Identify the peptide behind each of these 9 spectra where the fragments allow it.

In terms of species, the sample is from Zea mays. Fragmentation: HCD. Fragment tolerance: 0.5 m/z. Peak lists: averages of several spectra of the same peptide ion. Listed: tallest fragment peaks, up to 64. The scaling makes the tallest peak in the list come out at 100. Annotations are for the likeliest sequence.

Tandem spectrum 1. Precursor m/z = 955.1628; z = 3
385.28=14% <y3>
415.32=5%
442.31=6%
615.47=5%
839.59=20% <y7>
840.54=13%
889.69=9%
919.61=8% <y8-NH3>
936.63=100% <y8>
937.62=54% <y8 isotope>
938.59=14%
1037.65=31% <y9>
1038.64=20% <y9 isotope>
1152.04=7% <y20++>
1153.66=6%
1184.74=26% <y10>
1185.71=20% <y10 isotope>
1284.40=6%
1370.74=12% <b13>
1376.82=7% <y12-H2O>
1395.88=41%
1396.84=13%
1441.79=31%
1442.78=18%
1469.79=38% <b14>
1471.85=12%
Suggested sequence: AAGVDFPPREENSVPLFTPPQTQPLR - fairly high
Molecular formula: C129H199N35O39

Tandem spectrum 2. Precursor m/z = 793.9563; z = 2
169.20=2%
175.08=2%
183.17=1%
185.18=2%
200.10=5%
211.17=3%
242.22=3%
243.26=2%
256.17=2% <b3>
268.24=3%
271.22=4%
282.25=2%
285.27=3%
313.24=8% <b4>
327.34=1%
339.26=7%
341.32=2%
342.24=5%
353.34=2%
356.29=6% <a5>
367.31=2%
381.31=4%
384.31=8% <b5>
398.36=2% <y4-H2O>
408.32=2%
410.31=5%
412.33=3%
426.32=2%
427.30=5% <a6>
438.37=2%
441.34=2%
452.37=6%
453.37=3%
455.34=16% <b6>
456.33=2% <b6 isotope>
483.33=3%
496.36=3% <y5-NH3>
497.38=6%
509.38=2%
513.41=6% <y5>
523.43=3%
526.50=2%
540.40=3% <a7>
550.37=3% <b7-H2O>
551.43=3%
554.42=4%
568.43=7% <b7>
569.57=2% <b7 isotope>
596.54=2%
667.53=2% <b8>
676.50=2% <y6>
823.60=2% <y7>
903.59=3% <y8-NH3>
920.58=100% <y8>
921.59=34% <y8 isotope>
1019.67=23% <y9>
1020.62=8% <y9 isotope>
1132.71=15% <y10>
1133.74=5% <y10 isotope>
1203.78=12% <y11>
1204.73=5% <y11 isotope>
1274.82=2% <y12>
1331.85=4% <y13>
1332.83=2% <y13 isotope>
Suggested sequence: AALGAALVPFYPLAGR - high
Molecular formula: C76H119N19O18

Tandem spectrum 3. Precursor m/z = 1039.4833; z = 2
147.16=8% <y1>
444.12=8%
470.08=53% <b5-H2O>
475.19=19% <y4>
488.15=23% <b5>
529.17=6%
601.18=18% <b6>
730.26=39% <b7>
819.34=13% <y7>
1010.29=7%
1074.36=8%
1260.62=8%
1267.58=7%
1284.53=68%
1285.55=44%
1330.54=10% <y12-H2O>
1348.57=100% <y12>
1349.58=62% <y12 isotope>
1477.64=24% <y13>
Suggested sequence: EAGTEIEPM[Oxidation]GDLNTEAEKK - fairly high
Molecular formula: C85H140N22O36S

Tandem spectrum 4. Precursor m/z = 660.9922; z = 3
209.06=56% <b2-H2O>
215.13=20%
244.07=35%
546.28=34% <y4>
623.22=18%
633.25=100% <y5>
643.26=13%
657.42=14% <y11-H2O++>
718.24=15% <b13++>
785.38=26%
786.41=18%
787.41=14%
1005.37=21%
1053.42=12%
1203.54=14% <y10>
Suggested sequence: EPPVNIQAQNQESLEER - low

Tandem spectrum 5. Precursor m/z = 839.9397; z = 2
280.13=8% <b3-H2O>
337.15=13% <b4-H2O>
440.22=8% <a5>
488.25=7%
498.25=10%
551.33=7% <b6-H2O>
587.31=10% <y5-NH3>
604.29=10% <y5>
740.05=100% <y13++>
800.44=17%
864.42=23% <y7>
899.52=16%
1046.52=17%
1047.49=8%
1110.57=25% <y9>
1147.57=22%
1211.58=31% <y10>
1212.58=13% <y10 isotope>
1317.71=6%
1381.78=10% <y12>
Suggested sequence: EAPGLTFVM[Oxidation]LQESLK - fairly high
Molecular formula: C75H123N17O24S

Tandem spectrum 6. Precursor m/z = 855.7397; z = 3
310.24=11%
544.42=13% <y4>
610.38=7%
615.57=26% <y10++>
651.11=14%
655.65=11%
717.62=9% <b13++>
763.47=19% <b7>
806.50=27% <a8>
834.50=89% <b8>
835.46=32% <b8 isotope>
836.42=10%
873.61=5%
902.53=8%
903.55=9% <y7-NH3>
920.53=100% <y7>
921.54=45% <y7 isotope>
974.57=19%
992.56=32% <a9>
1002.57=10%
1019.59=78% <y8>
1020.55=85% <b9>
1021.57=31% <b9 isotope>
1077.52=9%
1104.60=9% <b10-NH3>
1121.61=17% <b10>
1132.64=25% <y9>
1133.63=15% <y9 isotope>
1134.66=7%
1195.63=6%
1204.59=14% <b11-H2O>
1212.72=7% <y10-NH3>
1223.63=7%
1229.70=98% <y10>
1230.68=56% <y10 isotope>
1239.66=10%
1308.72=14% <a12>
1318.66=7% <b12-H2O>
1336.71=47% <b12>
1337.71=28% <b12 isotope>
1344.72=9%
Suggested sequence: ERSGFEGAWTTNPLVFDNSYFK - fairly high
Molecular formula: C118H165N29O36

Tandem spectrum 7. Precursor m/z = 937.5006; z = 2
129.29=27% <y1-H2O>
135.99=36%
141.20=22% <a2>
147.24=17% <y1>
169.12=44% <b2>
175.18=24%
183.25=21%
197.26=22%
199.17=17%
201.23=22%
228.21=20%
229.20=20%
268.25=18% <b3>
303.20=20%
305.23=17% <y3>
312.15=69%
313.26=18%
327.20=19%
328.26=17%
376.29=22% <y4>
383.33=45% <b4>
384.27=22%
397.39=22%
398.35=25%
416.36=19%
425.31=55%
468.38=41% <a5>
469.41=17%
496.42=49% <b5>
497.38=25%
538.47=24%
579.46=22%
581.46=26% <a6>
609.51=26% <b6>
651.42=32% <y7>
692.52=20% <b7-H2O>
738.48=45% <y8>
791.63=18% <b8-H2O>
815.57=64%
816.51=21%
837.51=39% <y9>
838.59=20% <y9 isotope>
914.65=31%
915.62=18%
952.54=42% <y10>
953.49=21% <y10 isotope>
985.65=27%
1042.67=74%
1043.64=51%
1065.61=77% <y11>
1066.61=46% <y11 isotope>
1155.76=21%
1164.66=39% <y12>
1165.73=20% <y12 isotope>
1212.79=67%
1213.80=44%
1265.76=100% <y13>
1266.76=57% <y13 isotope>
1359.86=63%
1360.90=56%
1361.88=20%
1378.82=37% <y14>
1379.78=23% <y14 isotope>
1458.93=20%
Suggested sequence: APVDLITVLDVSGSMAGTK - high
Molecular formula: C81H140N20O28S

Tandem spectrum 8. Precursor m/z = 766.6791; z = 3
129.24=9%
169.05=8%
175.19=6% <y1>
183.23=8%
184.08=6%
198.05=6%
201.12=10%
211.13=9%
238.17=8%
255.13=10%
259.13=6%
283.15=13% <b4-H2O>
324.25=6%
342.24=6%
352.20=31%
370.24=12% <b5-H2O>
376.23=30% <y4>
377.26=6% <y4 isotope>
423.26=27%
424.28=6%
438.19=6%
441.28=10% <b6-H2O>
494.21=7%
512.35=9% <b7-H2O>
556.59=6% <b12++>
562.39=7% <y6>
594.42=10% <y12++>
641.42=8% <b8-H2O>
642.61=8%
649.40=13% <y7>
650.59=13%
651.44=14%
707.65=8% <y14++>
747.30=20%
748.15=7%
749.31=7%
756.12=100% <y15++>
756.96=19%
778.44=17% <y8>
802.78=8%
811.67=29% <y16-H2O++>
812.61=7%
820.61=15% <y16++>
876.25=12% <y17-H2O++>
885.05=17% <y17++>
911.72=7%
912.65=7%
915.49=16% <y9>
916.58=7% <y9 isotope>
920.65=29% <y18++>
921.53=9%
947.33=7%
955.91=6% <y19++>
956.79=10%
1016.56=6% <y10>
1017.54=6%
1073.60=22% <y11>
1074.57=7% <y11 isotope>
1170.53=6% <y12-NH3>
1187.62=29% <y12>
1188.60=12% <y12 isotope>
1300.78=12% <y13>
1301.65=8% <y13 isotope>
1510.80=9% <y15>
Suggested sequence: EGGGSAAEEPLLNGTHESADGSGR - high
Molecular formula: C91H144N30O40

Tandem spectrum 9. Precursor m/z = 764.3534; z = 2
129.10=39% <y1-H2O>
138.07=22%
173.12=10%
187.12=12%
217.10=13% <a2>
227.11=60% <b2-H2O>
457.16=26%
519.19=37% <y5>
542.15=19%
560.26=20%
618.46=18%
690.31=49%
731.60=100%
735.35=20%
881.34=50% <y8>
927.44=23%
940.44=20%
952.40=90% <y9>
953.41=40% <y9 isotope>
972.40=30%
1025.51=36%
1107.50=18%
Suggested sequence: EDIAM[Oxidation]AFSQSGEVK - low